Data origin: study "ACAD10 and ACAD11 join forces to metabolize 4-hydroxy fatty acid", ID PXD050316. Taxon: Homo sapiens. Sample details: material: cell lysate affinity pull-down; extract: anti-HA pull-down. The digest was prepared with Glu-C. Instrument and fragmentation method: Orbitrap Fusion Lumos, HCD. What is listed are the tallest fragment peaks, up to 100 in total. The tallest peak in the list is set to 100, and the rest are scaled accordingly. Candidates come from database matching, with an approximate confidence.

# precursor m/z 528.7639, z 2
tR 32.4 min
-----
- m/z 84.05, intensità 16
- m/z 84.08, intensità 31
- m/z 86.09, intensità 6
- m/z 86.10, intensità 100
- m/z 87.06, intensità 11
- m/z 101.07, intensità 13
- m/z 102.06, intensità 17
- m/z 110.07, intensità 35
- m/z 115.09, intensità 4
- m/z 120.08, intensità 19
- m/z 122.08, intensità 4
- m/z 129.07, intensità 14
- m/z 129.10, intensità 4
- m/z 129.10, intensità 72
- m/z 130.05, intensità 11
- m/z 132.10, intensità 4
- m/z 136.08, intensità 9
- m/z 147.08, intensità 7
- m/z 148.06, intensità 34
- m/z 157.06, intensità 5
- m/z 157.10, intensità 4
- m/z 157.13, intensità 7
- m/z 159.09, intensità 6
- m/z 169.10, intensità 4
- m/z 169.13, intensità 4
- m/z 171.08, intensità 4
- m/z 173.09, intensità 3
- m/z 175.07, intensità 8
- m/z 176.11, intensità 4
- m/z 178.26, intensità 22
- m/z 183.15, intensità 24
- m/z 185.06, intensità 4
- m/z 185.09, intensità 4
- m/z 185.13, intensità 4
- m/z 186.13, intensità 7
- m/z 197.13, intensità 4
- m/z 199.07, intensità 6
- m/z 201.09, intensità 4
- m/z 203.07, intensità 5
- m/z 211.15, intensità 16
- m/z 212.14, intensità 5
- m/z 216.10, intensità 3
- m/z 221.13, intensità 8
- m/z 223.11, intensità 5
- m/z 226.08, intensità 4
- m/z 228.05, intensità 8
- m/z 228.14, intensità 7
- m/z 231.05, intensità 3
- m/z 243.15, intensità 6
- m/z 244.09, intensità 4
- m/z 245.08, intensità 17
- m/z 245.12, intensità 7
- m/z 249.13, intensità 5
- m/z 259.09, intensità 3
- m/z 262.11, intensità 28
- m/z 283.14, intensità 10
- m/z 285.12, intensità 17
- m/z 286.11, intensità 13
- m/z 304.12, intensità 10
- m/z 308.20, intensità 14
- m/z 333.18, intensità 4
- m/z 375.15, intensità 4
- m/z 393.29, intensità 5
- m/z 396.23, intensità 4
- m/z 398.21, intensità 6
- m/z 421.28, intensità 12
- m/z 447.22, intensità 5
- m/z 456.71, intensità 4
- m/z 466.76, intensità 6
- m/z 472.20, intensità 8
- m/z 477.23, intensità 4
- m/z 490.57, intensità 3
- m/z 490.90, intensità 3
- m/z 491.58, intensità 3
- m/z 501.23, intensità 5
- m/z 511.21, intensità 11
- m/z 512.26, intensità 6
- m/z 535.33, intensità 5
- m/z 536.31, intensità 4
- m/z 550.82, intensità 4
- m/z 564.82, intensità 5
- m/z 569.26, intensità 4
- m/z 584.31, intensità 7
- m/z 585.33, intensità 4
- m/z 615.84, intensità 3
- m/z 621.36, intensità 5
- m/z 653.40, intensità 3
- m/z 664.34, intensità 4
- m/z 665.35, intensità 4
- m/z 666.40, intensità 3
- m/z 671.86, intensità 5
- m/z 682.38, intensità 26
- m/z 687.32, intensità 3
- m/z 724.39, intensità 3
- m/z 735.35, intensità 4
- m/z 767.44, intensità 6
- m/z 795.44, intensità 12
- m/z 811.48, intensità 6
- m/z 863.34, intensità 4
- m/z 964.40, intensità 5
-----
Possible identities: {"SSEAPPLINE": "almost certain"}
Calculated mass: 1055.5135 Da | Explained intensity: 40% | Bonds covered: 7 of 9 | Precursor neutral mass: 1055.513 Da | Order not fixed by the main ion series: none
Peak identities: y1 at 148.06, y2 at 262.11, y5 at 585.33, y6 at 682.38, b2 at 175.07, b3 at 304.12, b4 at 375.15, b5 at 472.20, b6 at 569.26, b8 at 795.44, y1-H2O at 130.05, y2-H2O at 244.09, y2-NH3 at 245.08, y6-NH3 at 665.35, b2-H2O at 157.06, b3-H2O at 286.11, b7-H2O at 664.34, a2 at 147.08, a8 at 767.44, internal PPL at 308.20, internal PPLI at 421.28, internal PPLIN at 535.33, imm. E-H2O at 84.05, imm. L/I at 86.10, imm. N at 87.06, imm. E at 102.06